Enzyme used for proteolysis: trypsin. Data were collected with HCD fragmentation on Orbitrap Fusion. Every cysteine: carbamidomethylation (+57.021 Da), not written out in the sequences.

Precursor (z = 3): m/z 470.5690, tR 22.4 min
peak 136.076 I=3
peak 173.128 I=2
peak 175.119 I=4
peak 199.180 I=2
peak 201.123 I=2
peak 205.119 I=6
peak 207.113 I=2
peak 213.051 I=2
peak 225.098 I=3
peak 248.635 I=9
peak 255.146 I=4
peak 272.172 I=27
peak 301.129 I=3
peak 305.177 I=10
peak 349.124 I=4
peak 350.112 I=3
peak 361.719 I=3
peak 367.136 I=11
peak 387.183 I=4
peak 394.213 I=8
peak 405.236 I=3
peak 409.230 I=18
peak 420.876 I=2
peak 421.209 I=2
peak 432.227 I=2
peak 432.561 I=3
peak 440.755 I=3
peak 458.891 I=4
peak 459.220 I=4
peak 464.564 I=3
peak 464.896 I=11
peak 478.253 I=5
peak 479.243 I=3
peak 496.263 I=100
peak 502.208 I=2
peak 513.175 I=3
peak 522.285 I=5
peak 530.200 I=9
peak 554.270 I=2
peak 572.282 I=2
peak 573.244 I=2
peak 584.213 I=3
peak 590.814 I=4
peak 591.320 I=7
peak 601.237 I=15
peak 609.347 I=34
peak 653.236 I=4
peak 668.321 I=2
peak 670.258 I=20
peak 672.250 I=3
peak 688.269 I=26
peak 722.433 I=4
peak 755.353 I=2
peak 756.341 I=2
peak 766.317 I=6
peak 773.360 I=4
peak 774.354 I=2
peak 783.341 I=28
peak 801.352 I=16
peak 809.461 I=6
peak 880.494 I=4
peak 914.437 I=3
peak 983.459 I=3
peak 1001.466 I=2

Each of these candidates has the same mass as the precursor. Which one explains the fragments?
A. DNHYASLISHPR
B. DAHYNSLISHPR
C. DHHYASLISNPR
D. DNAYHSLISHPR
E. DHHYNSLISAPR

A, sequence DNHYASLISHPR. Matched b and y ion counts: 23 for A, 17 for B, 2 for C, 18 for D and 2 for E.

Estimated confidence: 0.99
Annotated peaks: 496.263 (y4); 609.347 (y5); 783.341 (b7-H2O); 272.172 (y2); 688.269 (b6); 670.258 (b6-H2O); 409.230 (y3); 801.352 (b7); 601.237 (b5); 367.136 (b3); 464.896 (precursor-NH3³⁺); 305.177 (y5²⁺); 248.635 (y4²⁺); 530.200 (b4); 394.213 (y10³⁺); 205.119 (y3²⁺); 809.461 (y7); 478.253 (y4-H2O); 522.285 (y9²⁺); 255.146 (y2-NH3); 722.433 (y6); 880.494 (y8); 175.119 (y1); 773.360 (a7); 590.814 (y10²⁺); 349.124 (b3-H2O); 225.098 (int(SH)); 301.129 (int(HY)); 584.213 (b5-NH3); 432.561 (y11³⁺ isotope); 914.437 (b8); 361.719 (y6²⁺); 350.112 (b3-NH3); 464.564 (precursor-H2O³⁺); 983.459 (b9-H2O); 440.755 (y8²⁺); 136.076 (imm. Y); 513.175 (b4-NH3); 405.236 (y7²⁺); 432.227 (y11³⁺); 502.208 (a4); 1001.466 (b9); 201.123 (int(SL)); 573.244 (a5); 173.128 (int(SL-CO)); 213.051 (b2-NH3)